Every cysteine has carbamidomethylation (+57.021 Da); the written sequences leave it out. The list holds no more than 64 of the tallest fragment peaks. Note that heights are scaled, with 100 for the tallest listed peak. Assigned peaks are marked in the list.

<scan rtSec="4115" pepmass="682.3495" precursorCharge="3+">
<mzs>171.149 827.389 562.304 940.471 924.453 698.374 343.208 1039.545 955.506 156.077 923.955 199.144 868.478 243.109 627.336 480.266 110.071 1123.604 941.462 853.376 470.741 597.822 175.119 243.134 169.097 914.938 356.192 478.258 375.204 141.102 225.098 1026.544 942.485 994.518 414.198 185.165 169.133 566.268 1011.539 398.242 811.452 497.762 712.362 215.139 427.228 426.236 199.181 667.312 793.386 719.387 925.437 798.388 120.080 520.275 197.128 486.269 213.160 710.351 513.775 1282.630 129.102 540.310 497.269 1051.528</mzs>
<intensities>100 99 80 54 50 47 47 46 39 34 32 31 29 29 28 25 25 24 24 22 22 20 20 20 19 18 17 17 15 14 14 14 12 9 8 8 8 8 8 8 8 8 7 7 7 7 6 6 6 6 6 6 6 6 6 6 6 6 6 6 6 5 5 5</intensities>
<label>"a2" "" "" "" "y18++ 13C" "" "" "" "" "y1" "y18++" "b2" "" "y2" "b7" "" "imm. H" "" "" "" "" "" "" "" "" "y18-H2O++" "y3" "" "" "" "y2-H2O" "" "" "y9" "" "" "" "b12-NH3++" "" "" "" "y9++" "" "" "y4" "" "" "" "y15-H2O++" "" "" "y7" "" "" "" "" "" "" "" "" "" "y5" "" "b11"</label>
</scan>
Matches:
* VVGSVGQHTGEPVEELALSH (confidence 90%)
Mods: none
Calculated mass: 2044.0225 Da
Share of listed intensity explained: 33%
Protein: WD repeat-containing protein 55 (WDR55, Q9H6Y2)
Position in protein: 286-305
Protein's organism: Homo sapiens

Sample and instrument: The sample was sourced from Homo sapiens. Fragmentation technique: HCD.